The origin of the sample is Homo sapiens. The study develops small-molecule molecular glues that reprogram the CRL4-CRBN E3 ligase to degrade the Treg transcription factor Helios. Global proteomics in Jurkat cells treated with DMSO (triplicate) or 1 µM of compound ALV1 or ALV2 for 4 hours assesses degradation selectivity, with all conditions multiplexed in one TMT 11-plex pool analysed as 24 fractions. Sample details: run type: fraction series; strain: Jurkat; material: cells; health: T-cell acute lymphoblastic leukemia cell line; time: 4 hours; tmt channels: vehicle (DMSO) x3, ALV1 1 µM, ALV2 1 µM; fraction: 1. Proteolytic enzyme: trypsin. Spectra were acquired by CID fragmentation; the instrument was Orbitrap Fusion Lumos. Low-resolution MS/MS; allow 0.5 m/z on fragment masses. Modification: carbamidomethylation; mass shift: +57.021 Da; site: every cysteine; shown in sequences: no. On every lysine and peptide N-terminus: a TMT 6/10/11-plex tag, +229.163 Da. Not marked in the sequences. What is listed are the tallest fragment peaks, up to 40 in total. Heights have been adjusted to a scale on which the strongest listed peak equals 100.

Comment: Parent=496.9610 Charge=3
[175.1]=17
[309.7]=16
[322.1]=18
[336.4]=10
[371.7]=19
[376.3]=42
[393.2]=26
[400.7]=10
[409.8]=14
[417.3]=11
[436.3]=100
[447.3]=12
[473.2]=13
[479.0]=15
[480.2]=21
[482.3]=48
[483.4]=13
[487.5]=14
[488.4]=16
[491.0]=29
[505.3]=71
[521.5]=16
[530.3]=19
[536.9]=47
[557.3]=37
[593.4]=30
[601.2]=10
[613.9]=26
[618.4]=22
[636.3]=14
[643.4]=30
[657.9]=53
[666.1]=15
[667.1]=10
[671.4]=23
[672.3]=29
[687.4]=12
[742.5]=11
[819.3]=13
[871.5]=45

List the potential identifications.
EALQAELEK 0.99

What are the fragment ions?
y1 376.3; y2 505.3; y3 618.4; y3^2+ 309.7; y5^2+ 409.8; y7^2+ 530.3; b4 671.4; b4^2+ 336.4; b5 742.5; b5^2+ 371.7; b6 871.5; b6^2+ 436.3; b8^2+ 557.3; y5-H2O^2+ 400.7; precursor-H2O^3+ 491.0

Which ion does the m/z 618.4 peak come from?
m/z 618.4 is due to y3, that is, the last 3 residues (LEK), charge 1+.

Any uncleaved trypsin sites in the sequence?
Missed sites: 0.